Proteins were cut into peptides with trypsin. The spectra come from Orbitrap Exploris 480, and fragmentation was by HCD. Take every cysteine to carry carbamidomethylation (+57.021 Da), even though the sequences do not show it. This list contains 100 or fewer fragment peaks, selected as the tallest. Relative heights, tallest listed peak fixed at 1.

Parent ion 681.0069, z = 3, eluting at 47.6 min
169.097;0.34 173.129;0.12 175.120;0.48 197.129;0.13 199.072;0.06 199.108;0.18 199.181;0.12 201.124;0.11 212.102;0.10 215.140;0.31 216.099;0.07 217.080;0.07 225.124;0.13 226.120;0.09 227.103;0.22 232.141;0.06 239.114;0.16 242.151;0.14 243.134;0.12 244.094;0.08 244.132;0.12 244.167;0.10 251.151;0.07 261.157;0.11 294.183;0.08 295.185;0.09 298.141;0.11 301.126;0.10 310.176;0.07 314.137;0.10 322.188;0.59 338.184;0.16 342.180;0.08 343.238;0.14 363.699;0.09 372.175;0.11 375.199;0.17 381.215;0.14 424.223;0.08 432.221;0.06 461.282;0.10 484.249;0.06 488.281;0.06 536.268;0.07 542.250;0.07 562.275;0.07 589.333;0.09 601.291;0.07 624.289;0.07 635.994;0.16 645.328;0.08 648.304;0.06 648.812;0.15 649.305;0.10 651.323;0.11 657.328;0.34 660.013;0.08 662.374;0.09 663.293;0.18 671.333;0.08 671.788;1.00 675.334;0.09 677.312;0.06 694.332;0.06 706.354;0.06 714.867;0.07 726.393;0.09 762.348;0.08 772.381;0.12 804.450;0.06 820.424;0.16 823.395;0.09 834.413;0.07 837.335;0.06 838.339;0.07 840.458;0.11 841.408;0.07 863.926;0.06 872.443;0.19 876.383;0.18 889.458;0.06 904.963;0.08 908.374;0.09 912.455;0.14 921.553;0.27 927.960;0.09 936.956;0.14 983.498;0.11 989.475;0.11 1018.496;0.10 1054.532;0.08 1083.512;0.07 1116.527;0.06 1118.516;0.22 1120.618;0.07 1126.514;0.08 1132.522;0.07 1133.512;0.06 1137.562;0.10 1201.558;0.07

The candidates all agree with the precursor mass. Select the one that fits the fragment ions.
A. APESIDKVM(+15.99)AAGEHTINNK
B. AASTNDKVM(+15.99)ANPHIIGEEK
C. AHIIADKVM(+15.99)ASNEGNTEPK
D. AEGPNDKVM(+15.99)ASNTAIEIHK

Answer: A

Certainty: 0.99
What each peak is:
mz,ion
169.097,b2
244.132,y2-NH3
261.157,y2
298.141,b3
314.137,int(PES)
342.180,int(INN)
363.699,y6²⁺
375.199,y3
488.281,y4
542.250,int(PESID)
589.333,y5
601.291,y11²⁺
649.305,b13-H2O²⁺
657.328,y18³⁺
675.334,precursor-NH3³⁺
706.354,y13-NH3²⁺
714.867,y13²⁺
726.393,y6
772.381,y14²⁺
820.424,y15-NH3²⁺
840.458,b8
863.926,y16-NH3²⁺
872.443,y16²⁺
904.963,y17-CH4SO²⁺
912.455,y8
927.960,y17-H2O²⁺
936.956,y17²⁺
983.498,y9
1054.532,y10
1137.562,y11-CH4SO
1201.558,y11